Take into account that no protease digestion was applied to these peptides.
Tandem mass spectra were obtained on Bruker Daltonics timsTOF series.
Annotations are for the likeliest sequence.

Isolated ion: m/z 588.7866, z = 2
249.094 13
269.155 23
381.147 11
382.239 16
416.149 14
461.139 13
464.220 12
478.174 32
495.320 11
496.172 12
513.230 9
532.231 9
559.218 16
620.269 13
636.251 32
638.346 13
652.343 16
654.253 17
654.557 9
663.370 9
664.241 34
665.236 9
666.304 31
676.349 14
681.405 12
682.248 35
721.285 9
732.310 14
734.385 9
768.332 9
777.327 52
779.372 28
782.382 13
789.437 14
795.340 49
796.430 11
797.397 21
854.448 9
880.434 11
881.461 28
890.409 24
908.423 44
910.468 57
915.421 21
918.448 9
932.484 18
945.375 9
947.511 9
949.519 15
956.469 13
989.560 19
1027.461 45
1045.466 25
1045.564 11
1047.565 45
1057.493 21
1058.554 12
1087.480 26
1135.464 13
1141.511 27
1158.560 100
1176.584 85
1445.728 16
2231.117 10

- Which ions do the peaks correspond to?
  y2 +HL = 269.155, y3 +I = 382.239, y4 +I = 495.320, y5 +W = 681.405, y6 +D = 796.430, y7 +N = 910.468, b3 +EHN = 381.147, b4 +D = 496.172, b5 +W = 682.248, b6 +I = 795.340, b7 +I = 908.423, b8 +H = 1045.466, b2-H2O = 249.094, b4-H2O = 478.174, b5-H2O = 664.241, b5-NH3 = 665.236, b6-H2O = 777.327, b7-H2O = 890.409, b8-H2O = 1027.461, a5 = 654.253, int. NDW = 416.149

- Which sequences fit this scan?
  * EHNDWIIHL (prob. 99%)